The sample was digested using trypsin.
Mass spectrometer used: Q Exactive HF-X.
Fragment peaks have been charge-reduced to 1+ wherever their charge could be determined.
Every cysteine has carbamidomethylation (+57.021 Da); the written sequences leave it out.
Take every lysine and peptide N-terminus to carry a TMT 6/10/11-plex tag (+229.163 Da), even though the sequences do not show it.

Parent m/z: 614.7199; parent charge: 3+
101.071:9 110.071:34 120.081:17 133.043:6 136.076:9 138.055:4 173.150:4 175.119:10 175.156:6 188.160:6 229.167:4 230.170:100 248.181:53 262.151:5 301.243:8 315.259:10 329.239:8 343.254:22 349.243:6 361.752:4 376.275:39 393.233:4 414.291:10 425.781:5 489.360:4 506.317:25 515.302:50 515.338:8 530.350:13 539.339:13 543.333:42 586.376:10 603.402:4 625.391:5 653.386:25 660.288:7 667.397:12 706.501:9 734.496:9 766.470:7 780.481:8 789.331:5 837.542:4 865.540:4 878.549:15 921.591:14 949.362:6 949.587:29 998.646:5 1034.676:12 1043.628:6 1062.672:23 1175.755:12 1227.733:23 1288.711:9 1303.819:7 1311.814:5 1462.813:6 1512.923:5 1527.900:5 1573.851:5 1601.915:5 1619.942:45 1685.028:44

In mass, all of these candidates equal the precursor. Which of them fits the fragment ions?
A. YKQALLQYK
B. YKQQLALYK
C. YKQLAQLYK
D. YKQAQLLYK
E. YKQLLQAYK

It is A, YKQALLQYK.

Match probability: 99%
Interpreted peaks:
  101.07 Q immonium
  136.08 Y immonium
  230.17 cleaved tag
  376.28 y1
  393.23 b1
  539.34 y2
  667.40 y3
  780.48 y4
  878.55 b3
  921.59 a4
  949.59 b4
  1034.68 a5
  1062.67 b5
  1175.76 b6
  1303.82 b7